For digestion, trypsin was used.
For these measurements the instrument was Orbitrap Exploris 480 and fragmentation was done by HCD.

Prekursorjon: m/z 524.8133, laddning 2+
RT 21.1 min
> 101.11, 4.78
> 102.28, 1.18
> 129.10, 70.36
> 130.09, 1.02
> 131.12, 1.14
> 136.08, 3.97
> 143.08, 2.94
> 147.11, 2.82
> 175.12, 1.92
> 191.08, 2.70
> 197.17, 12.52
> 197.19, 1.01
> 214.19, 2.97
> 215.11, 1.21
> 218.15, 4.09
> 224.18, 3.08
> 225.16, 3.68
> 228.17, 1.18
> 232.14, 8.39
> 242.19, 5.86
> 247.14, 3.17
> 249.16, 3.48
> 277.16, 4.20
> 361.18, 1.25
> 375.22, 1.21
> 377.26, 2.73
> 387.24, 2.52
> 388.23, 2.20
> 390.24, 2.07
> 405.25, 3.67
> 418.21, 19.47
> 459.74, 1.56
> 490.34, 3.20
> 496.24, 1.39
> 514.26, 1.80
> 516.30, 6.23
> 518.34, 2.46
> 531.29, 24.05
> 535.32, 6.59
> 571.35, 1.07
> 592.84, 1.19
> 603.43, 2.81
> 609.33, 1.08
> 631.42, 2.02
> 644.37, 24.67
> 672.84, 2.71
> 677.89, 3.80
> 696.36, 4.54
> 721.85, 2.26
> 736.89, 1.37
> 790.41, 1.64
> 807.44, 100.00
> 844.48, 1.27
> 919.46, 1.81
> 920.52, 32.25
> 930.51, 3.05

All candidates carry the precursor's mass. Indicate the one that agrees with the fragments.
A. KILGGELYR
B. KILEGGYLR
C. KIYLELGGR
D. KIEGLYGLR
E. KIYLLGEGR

E, sequence KIYLLGEGR.

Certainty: 99%
Fragment assignments: 175.12: y1 +R; 232.14: y2 +G; 361.18: y3 +E; 418.21: y4 +G; 531.29: y5 +L; 644.37: y6 +L; 807.44: y7 +Y; 920.52: y8 +I; 242.19: b2 +KI; 405.25: b3 +Y; 518.34: b4 +L; 631.42: b5 +L; 215.11: y2-NH3; 514.26: y5-NH3; 790.41: y7-NH3; 224.18: b2-H2O; 225.16: b2-NH3; 387.24: b3-H2O; 388.23: b3-NH3; 101.11: a1; 214.19: a2; 377.26: a3; 490.34: a4; 603.43: a5; 516.30: precursor-NH3++; 249.16: internal IY-CO; 277.16: internal IY; 390.24: internal IYL; 136.08: immonium Y